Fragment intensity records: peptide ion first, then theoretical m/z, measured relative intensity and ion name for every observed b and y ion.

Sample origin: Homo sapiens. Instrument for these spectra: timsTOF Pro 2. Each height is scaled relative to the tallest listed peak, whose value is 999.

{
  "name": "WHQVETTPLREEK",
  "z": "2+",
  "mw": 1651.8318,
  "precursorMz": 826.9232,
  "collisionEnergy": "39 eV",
  "peaks": [[276.1554, 666, "y2"], [324.1455, 599, "b2"], [405.1980, 383, "y3"], [452.2041, 516, "b3"], [551.2725, 333, "b4"], [561.2991, 949, "y4"], [680.3151, 416, "b5"], [771.4359, 999, "y6"], [872.4836, 782, "y7"], [973.5313, 350, "y8"], [1102.5739, 350, "y9"], [1201.6423, 649, "y10"], [1329.7009, 649, "y11"]]
}

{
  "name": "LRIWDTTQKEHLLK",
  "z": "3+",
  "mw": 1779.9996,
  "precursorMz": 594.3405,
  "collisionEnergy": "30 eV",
  "peaks": [[270.1924, 234, "b2"], [285.1815, 579, "b4 2+"], [373.2809, 145, "y3"], [383.2765, 420, "b3"], [384.2423, 158, "y6 2+"], [393.2189, 372, "b6 2+"], [443.7427, 76, "b7 2+"], [448.2716, 145, "y7 2+"], [498.7955, 193, "y8 2+"], [507.7720, 358, "b8 2+"], [510.3398, 276, "y4"], [549.3193, 448, "y9 2+"], [569.3558, 324, "b4"], [606.8328, 420, "y10 2+"], [636.3408, 276, "b10 2+"], [639.3824, 413, "y5"], [684.3828, 351, "b5"], [699.8724, 523, "y11 2+"], [704.8702, 999, "b11 2+"], [761.4122, 634, "b12 2+"], [767.4774, 241, "y6"], [785.4305, 400, "b6"], [817.9543, 379, "b13 2+"], [886.4781, 200, "b7"], [895.5359, 83, "y7"], [996.5837, 172, "y8"], [1014.5367, 76, "b8"], [1142.6317, 76, "b9"], [1271.6743, 152, "b10"], [1521.8173, 152, "b12"]]
}

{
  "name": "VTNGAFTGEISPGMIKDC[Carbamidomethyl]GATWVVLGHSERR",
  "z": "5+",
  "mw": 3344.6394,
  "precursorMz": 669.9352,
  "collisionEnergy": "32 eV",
  "peaks": [[315.1663, 210, "b3"], [331.2201, 596, "y2"], [372.1878, 403, "b4"], [443.2249, 421, "b5"], [477.2674, 543, "y8 2+"], [526.8016, 210, "y9 2+"], [547.2947, 245, "y4"], [590.2933, 88, "b6"], [619.8412, 710, "y10 2+"], [670.3651, 315, "y11 2+"], [691.3409, 473, "b7"], [734.3944, 219, "y13 2+"], [741.3751, 88, "y6"], [814.4097, 96, "y14 2+"], [854.4591, 999, "y7"], [871.9232, 105, "y15 2+"], [877.4050, 96, "b9"], [935.9707, 561, "y16 2+"], [953.5275, 430, "y8"], [990.4891, 254, "b10"], [992.5127, 482, "y17 2+"], [1086.5437, 447, "y19 2+"], [1135.0701, 561, "y20 2+"], [1178.5861, 96, "y21 2+"]]
}

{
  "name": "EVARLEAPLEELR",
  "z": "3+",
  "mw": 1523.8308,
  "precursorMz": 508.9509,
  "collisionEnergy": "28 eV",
  "peaks": [[378.7162, 999, "y6 2+"], [417.2456, 266, "y3"], [546.2882, 244, "y4"], [659.3723, 222, "y5"], [698.3832, 533, "b6"], [698.4014, 799, "y12 2+"], [756.4250, 222, "y6"]]
}

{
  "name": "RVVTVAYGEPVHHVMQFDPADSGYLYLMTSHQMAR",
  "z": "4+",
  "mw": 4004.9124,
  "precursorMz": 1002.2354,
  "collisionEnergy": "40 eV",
  "peaks": [[415.7005, 821, "y7 2+"], [642.3140, 300, "y5"], [654.8566, 788, "b12 2+"], [723.3860, 766, "b13 2+"], [729.3461, 233, "y6"], [830.3937, 500, "y7"], [975.5258, 133, "b9"], [1171.6470, 222, "b11"], [1218.5919, 999, "b22 2+"], [1231.5505, 111, "y21 2+"], [1237.5817, 111, "y10"], [1523.2500, 111, "b27 2+"]]
}

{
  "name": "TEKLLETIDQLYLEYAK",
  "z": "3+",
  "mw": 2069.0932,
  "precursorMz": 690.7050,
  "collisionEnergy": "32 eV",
  "peaks": [[359.1925, 558, "b3"], [381.2133, 873, "y3"], [408.2291, 999, "b7 2+"], [464.7711, 831, "b8 2+"], [472.2766, 284, "b4"], [510.2558, 694, "y4"], [514.2766, 652, "y8 2+"], [522.2846, 463, "b9 2+"], [585.3607, 400, "b5"], [623.3399, 736, "y5"], [628.3321, 421, "y10 2+"], [642.8559, 105, "b11 2+"], [714.4033, 273, "b6"], [743.3772, 442, "y12 2+"], [786.4033, 505, "y6"], [815.4509, 505, "b7"], [899.4873, 126, "y7"], [920.5088, 242, "y15 2+"], [928.5350, 547, "b8"], [1027.5459, 284, "y8"], [1043.5619, 105, "b9"], [1142.5729, 473, "y9"], [1171.6205, 116, "b10"], [1255.6569, 273, "y10"], [1284.7046, 273, "b11"], [1447.7679, 484, "b12"]]
}

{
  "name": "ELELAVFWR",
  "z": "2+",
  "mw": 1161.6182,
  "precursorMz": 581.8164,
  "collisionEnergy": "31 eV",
  "peaks": [[243.1339, 430, "b2"], [361.1983, 307, "y2"], [372.1765, 526, "b3"], [508.2667, 482, "y3"], [556.2977, 438, "b5"], [607.3351, 999, "y4"], [678.3722, 526, "y5"], [791.4563, 447, "y6"], [920.4988, 368, "y7"], [1033.5829, 202, "y8"]]
}

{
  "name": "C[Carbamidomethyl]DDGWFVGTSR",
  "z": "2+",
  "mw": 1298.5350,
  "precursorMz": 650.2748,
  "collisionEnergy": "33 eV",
  "peaks": [[276.0649, 71, "b2"], [363.1987, 124, "y3"], [391.0918, 213, "b3"], [420.2201, 999, "y4"], [448.1133, 183, "b4"], [519.2885, 304, "y5"], [634.1926, 192, "b5"], [666.3569, 411, "y6"], [852.4363, 189, "y7"], [880.3294, 86, "b7"], [909.4577, 65, "y8"], [1024.4846, 121, "y9"], [1139.5116, 154, "y10"]]
}

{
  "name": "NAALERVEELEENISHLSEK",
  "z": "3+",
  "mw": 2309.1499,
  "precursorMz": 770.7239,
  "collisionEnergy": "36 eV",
  "peaks": [[257.1244, 110, "b3"], [307.1689, 737, "y5 2+"], [350.6848, 483, "y6 2+"], [363.1874, 178, "y3"], [370.2085, 500, "b4"], [407.2269, 999, "y7 2+"], [476.2715, 440, "y4"], [506.7565, 660, "b9 2+"], [528.7697, 423, "y9 2+"], [563.2986, 356, "b10 2+"], [613.3304, 576, "y5"], [649.8329, 119, "y11 2+"], [700.3624, 229, "y6"], [749.3626, 372, "b13 2+"], [813.4465, 466, "y7"], [849.4207, 144, "b15 2+"], [883.4632, 186, "b8"], [927.4894, 85, "y8"], [970.9816, 85, "y16 2+"], [974.4922, 85, "b17 2+"], [1012.5058, 186, "b9"], [1018.0082, 626, "b18 2+"], [1027.5237, 229, "y17 2+"], [1063.0422, 271, "y18 2+"], [1125.5898, 330, "b10"], [1185.5746, 347, "y10"], [1254.6324, 186, "b11"], [1497.7180, 93, "b13"]]
}

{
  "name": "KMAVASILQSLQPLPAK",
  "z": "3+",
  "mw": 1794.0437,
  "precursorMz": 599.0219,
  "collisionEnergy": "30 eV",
  "peaks": [[218.1499, 947, "y2"], [315.2027, 758, "y3"], [491.2900, 620, "y9 2+"], [525.3395, 999, "y5"], [653.3981, 534, "y6"], [684.3894, 448, "b13 2+"], [701.4014, 879, "b7"], [766.4822, 224, "y7"], [814.4855, 362, "b8"], [853.5142, 465, "y8"], [942.5441, 999, "b9"], [981.5728, 190, "y9"], [1029.5762, 672, "b10"]]
}